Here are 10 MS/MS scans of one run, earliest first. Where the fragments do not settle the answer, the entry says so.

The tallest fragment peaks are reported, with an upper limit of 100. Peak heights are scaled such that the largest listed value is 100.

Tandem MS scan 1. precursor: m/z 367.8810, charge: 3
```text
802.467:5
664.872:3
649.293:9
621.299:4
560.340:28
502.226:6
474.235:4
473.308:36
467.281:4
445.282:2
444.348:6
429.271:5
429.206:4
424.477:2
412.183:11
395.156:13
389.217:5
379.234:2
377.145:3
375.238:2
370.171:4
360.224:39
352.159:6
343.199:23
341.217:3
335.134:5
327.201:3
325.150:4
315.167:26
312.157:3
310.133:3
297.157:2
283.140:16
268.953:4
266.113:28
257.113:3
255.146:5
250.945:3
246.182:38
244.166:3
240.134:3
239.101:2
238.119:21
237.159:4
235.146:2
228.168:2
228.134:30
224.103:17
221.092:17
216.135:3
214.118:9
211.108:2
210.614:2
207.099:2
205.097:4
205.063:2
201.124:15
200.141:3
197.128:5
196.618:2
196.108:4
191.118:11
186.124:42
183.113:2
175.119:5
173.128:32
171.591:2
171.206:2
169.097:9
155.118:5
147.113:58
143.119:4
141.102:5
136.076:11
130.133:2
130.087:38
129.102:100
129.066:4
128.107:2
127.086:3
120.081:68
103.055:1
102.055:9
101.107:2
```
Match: NGKELSLNVK, 0.99
Marked peaks:
m/z 101.107: Imm-K
m/z 102.055: Imm-E
m/z 129.102: y1-H2O+
m/z 130.087: y1-NH3+
m/z 147.113: y1+
m/z 228.168: y2-H2O+
m/z 237.159: y4++
m/z 246.182: y2+
m/z 283.140: b3-NH3+
m/z 315.167: b6++
m/z 327.201: internal LNV
m/z 343.199: y3-NH3+
m/z 360.224: y3+
m/z 412.183: b4-NH3+
m/z 429.206: b4+
m/z 473.308: y4+
m/z 560.340: y5+
m/z 802.467: y7+

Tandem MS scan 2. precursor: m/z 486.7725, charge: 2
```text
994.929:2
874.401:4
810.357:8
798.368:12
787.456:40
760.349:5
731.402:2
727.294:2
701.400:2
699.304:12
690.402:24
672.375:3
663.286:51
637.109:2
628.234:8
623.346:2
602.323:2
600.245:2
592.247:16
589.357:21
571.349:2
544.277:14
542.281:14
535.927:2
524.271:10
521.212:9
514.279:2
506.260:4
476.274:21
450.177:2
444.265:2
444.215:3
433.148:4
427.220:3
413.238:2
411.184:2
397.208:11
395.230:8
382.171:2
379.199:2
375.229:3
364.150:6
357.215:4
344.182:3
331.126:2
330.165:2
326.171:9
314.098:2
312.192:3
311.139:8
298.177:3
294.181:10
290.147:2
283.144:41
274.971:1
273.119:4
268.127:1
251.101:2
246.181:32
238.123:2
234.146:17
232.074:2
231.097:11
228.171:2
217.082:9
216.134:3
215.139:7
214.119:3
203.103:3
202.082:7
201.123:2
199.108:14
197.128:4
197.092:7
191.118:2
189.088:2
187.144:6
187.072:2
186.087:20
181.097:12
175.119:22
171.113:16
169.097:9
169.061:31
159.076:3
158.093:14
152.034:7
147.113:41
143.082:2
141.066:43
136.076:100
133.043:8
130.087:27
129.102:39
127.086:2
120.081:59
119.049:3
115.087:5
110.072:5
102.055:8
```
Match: ANPTLTEVK, 0.99
Marked peaks:
m/z 102.055: Imm-E
m/z 129.102: y1-H2O+
m/z 130.087: y1-NH3+
m/z 147.113: y1+
m/z 158.093: a2+
m/z 169.061: b2-NH3+
m/z 186.087: b2+
m/z 228.171: y2-H2O+
m/z 246.181: y2+
m/z 283.144: b3+
m/z 294.181: internal PTL-H2O
m/z 312.192: internal PTL
m/z 326.171: internal LTE-H2O
m/z 330.165: internal TEV
m/z 344.182: internal LTE
m/z 357.215: y3-H2O+
m/z 375.229: y3+
m/z 413.238: internal PTLT
m/z 476.274: y4+
m/z 542.281: internal PTLTE
m/z 571.349: y5-H2O+
m/z 589.357: y5+
m/z 690.402: y6+
m/z 787.456: y7+
Probable second peptide in the scan: YFAAAC[+57.0215]DR, charge 2, m/z 487.21; its peaks: y1+ 175.119, y2+ 290.147, b2+ 311.139, y3+ 450.177, y4+ 521.212, y6+ 663.286, y7+ 810.357

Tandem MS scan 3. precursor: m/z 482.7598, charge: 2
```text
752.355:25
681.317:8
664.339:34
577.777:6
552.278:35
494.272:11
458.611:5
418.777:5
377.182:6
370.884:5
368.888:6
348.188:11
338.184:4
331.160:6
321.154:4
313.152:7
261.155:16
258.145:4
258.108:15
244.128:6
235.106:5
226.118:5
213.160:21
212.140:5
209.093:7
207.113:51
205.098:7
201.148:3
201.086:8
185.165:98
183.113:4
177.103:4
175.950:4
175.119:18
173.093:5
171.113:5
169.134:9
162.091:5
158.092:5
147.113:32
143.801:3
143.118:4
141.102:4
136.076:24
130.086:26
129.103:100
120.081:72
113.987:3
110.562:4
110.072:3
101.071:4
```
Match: LVAEGFSNK, 0.99
Marked peaks:
m/z 120.081: Imm-F
m/z 129.103: y1-H2O+
m/z 130.086: y1-NH3+
m/z 143.118: internal VA-CO
m/z 147.113: y1+
m/z 171.113: internal VA
m/z 173.093: internal AE-CO
m/z 177.103: internal GF-CO
m/z 185.165: a2+
m/z 201.086: internal AE
m/z 205.098: internal GF
m/z 207.113: internal FS-CO
m/z 213.160: b2+
m/z 235.106: internal FS
m/z 244.128: y2-NH3+
m/z 258.108: internal AEG
m/z 261.155: y2+
m/z 331.160: y3-NH3+
m/z 348.188: y3+
m/z 552.278: y5+
m/z 681.317: y6+
m/z 752.355: y7+

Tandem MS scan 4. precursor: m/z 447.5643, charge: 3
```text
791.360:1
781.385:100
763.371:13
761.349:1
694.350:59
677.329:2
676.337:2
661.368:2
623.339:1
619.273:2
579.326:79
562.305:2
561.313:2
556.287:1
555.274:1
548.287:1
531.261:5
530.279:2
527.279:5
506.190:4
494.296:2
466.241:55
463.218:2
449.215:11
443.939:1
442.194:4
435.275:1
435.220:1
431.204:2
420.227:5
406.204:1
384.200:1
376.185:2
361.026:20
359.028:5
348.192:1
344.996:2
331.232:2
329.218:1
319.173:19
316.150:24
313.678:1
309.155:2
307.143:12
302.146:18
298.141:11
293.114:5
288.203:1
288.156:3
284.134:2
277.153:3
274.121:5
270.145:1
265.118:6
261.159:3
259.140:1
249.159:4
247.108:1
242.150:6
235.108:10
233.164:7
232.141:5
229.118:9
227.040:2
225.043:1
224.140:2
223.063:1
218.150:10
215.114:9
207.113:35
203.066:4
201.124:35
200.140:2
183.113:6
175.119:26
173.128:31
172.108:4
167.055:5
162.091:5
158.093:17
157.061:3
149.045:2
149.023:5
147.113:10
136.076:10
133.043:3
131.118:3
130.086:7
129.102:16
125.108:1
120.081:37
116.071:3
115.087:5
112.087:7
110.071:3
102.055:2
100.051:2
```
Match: M[+15.9949]DKDLVEYIAK, 0.90
Marked peaks:
m/z 102.055: Imm-E
m/z 129.102: y1-H2O+
m/z 130.086: y1-NH3+
m/z 136.076: Imm-Y
m/z 147.113: y1+
m/z 200.140: y2-H2O+
m/z 201.124: y2-NH3+
m/z 218.150: y2+
m/z 331.232: y3+
m/z 442.194: b4-CH4SO+
m/z 494.296: y4+
m/z 506.190: b4+
m/z 555.274: b5-CH4SO+
m/z 619.273: b5+
m/z 623.339: y5+
Probable second peptide in the scan: ISDIFSGR, charge 2, m/z 447.74; its peaks: y1+ 175.119, y2+ 232.141, b3+ 316.150, y3+ 319.173, y4+ 466.241, y5+ 579.326, y6+ 694.350, y7+ 781.385

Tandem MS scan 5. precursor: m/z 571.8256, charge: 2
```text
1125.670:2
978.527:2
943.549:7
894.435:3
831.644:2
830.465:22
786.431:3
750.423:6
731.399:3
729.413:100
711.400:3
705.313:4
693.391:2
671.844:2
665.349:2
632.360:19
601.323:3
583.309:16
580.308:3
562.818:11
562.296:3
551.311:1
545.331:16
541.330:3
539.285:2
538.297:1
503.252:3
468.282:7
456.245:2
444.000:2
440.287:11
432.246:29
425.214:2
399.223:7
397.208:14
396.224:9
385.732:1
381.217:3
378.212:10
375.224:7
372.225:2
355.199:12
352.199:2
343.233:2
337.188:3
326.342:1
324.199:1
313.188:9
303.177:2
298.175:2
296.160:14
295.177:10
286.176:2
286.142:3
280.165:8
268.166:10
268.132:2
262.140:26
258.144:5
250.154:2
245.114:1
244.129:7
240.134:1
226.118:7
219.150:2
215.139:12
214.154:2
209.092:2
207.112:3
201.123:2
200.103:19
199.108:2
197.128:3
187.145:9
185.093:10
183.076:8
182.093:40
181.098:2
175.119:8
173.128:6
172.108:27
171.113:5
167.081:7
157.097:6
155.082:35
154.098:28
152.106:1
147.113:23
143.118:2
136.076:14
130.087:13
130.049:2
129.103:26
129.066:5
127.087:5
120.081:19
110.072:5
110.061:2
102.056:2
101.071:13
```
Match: QALTPSLGLDK, 0.99
Marked peaks:
m/z 101.071: a1+
m/z 129.103: y1-H2O+
m/z 130.087: y1-NH3+
m/z 143.118: internal LG-CO
m/z 147.113: y1+
m/z 157.097: internal PS-CO
m/z 167.081: internal PS-H2O
m/z 171.113: internal LG
m/z 172.108: a2+
m/z 173.128: internal SL-CO
m/z 181.098: internal TP-H2O
m/z 182.093: b2-H2O+
m/z 183.076: b2-NH3+
m/z 185.093: internal PS
m/z 187.145: internal LT-CO
m/z 197.128: internal LT-H2O
m/z 199.108: internal TP
m/z 200.103: b2+
m/z 201.123: internal SL
m/z 215.139: internal LT
m/z 240.134: internal SLG-H2O
m/z 244.129: y2-H2O+
m/z 245.114: y2-NH3+
m/z 258.144: internal SLG
m/z 262.140: y2+
m/z 268.166: internal ALT-H2O
m/z 280.165: internal PSL-H2O
m/z 286.142: internal TPS
m/z 286.176: internal ALT
m/z 295.177: b3-H2O+
m/z 296.160: b3-NH3+
m/z 298.175: internal PSL
m/z 313.188: b3+
m/z 355.199: internal PSLG
m/z 375.224: y3+
m/z 396.224: b4-H2O+
m/z 397.208: b4-NH3+
m/z 399.223: internal LTPS
m/z 432.246: y4+
m/z 468.282: internal PSLGL
m/z 545.331: y5+
m/z 562.818: precursor-H2O++
m/z 580.308: b6-H2O+
m/z 583.309: internal PSLGLD
m/z 632.360: y6+
m/z 693.391: b7-H2O+
m/z 711.400: b7+
m/z 729.413: y7+
m/z 750.423: b8-H2O+
m/z 830.465: y8+
m/z 943.549: y9+
m/z 978.527: b10-H2O+

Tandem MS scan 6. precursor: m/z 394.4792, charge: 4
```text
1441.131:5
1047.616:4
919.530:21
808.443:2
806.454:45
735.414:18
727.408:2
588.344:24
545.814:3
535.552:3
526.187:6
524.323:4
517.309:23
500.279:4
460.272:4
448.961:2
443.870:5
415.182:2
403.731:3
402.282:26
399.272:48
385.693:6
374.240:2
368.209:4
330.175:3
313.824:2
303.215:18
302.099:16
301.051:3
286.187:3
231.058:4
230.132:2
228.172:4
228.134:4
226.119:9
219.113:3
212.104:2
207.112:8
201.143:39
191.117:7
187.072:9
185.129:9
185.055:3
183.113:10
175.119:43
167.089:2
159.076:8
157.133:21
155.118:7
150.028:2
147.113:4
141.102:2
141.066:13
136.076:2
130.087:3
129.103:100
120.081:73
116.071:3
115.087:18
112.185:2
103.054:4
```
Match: LADDLKIAFADVKR, 0.99
Marked peaks:
m/z 120.081: Imm-F
m/z 157.133: a2+
m/z 159.076: internal AD-CO
m/z 175.119: y1+
m/z 185.129: b2+
m/z 187.072: internal AD
m/z 191.117: internal AF-CO
m/z 219.113: internal AF
m/z 228.172: internal VK
m/z 286.187: y2-NH3+
m/z 302.099: internal ADD
m/z 303.215: y2+
m/z 368.209: y6++
m/z 402.282: y3+
m/z 403.731: y7++
m/z 415.182: b4+
m/z 460.272: y8++
m/z 500.279: y4-NH3+
m/z 517.309: y4+
m/z 524.323: y9++
m/z 588.344: y5+
m/z 735.414: y6+
m/z 806.454: y7+
m/z 919.530: y8+

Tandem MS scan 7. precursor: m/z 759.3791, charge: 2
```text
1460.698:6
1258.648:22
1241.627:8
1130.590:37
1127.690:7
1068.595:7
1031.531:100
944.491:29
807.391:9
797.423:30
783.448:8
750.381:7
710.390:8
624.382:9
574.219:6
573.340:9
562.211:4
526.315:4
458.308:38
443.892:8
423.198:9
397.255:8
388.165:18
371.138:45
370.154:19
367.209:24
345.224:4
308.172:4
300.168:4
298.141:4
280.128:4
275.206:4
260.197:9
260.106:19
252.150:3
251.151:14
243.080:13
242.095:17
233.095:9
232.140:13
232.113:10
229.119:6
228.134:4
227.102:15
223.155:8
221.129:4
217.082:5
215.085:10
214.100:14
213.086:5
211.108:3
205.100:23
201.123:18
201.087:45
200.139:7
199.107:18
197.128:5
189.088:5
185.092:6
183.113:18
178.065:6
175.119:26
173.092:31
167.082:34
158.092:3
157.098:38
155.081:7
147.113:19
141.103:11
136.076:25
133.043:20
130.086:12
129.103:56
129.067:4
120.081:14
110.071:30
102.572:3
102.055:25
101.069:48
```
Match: QMQVSFSHDLLGR, 0.99
Marked peaks:
m/z 101.069: a1+
m/z 110.071: Imm-H
m/z 120.081: Imm-F
m/z 158.092: y1-NH3+
m/z 175.119: y1+
m/z 200.139: internal QV-CO
m/z 201.123: internal DL-CO
m/z 228.134: internal QV
m/z 229.119: internal DL
m/z 232.113: a2+
m/z 232.140: y2+
m/z 242.095: b2-H2O+
m/z 243.080: b2-NH3+
m/z 260.106: b2+
m/z 345.224: y3+
m/z 370.154: b3-H2O+
m/z 371.138: b3-NH3+
m/z 388.165: b3+
m/z 458.308: y4+
m/z 573.340: y5+
m/z 710.390: y6+
m/z 750.381: precursor-H2O++
m/z 797.423: y7+
m/z 944.491: y8+
m/z 1031.531: y9+
m/z 1130.590: y10+
m/z 1241.627: y11-NH3+
m/z 1258.648: y11+

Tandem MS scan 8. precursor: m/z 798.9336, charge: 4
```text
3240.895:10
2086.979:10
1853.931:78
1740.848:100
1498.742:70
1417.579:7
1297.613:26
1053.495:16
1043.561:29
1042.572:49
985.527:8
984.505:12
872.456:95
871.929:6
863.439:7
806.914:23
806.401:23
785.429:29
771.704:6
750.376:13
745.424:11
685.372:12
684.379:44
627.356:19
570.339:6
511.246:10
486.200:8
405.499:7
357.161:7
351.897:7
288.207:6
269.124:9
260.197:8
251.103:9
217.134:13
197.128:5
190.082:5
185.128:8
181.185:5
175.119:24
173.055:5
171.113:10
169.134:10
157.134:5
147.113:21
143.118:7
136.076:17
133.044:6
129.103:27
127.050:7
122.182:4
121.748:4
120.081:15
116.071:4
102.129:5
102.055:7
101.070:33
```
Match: KYEKPVPVC[+57.0215]EPGNIEIIAIGISTGGPNALR, 0.90
Marked peaks:
m/z 102.055: Imm-E
m/z 133.044: Imm-C(cam)
m/z 136.076: Imm-Y
m/z 143.118: internal IG-CO
m/z 157.134: internal IA-CO
m/z 169.134: internal PV-CO
m/z 171.113: internal IG
m/z 175.119: y1+
m/z 185.128: internal IA
m/z 197.128: internal PV
m/z 269.124: internal PGN
m/z 288.207: y2+
m/z 357.161: internal PVC[+57.0215]
m/z 486.200: internal PVC[+57.0215]E
m/z 570.339: y5+
m/z 627.356: y6+
m/z 684.379: y7+
m/z 745.424: b6+
m/z 785.429: y8+
m/z 806.401: b14++
m/z 872.456: y9+
m/z 985.527: y10+
m/z 1042.572: y11+
m/z 1498.742: b13+
m/z 1740.848: b15+
m/z 1853.931: b16+

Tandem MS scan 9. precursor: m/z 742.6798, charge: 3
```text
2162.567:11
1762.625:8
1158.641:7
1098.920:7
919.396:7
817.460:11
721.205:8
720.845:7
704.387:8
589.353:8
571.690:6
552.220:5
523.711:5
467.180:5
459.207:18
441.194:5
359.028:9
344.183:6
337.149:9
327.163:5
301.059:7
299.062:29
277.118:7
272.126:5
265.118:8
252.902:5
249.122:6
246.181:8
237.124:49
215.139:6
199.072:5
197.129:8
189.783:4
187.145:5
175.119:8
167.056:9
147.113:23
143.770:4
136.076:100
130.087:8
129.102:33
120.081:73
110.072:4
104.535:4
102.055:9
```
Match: TYDSMPSSTYFELDTELVK, 0.90
Marked peaks:
m/z 102.055: Imm-E
m/z 120.081: Imm-F
m/z 129.102: y1-H2O+
m/z 130.087: y1-NH3+
m/z 136.076: Imm-Y
m/z 147.113: y1+
m/z 237.124: a2+
m/z 246.181: y2+
m/z 249.122: internal FE-CO
m/z 265.118: b2+
m/z 272.126: internal PSS
m/z 277.118: internal FE
m/z 344.183: y6-NH3++
m/z 459.207: internal ELDT
m/z 467.180: b4+
m/z 589.353: y5+
m/z 704.387: y6+
m/z 817.460: y7+

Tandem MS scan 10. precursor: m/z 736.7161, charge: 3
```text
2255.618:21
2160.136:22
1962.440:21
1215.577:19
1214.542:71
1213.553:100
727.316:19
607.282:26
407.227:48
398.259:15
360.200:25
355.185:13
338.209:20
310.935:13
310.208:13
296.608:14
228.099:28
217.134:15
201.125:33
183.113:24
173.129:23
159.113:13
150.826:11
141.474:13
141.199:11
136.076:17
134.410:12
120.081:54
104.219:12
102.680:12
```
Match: [-17.0265]-QIISVSASLIPFLEHDDANR, 0.60
Marked peaks:
m/z 120.081: Imm-F
m/z 173.129: internal IS-CO
m/z 183.113: internal IS-H2O
m/z 201.125: internal IS
m/z 310.208: a3+
m/z 338.209: b3+
m/z 360.200: y3+
m/z 407.227: b4-H2O+
m/z 607.282: y10++
m/z 727.316: y6+
m/z 1213.553: y10+

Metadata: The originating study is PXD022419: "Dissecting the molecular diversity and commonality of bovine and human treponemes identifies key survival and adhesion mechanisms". Sample conditions: material: cell pellet. Enzyme used for proteolysis: trypsin. Instrument used: Q Exactive.